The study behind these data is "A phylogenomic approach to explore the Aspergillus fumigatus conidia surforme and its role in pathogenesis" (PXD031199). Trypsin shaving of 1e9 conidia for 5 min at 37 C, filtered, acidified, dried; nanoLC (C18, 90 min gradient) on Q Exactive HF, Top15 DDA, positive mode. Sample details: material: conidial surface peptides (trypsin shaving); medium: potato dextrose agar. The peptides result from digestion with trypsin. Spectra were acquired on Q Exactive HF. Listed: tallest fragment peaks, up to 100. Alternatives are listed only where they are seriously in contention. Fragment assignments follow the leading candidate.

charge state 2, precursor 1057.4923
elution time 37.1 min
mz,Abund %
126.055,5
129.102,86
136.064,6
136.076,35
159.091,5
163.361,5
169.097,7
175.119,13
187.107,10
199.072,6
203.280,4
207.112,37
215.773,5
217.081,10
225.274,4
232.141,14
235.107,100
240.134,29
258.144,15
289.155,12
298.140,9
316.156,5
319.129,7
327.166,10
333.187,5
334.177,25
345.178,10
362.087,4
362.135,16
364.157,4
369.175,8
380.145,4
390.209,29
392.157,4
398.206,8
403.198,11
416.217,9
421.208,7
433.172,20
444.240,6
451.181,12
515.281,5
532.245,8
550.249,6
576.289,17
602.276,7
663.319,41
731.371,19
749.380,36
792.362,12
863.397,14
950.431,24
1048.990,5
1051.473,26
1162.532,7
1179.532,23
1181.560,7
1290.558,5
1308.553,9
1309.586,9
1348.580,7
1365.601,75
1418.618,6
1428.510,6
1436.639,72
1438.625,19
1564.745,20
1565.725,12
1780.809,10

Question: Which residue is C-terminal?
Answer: Residue: arginine (R).

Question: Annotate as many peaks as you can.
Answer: 175.119: y1, 232.141: y2, 333.187: y3, 390.209: y4, 576.289: y5, 663.319: y6, 792.362: y7, 863.397: y8, 950.431: y9, 1051.473: y10, 1179.532: y11, 1365.601: y13, 1436.639: y14, 1564.745: y15, 1780.809: y17, 235.107: b2, 334.177: b3, 421.208: b4, 550.249: b5, 749.380: b7, 1290.558: y12-H2O, 1348.580: y13-NH3, 1418.618: y14-H2O, 403.198: b4-H2O, 731.371: b7-H2O, 207.112: a2, 169.097: int(VS-H2O), 187.107: int(VS), 199.072: int(SE-H2O), 217.081: int(SE), 240.134: int(EK-H2O), 258.144: int(EK), 327.166: int(SEK-H2O), 345.178: int(SEK), 136.076: imm. Y, 159.091: imm. W

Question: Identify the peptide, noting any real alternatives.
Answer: YAVSEKAGEQTSAESWGTGR
Confidence: 99%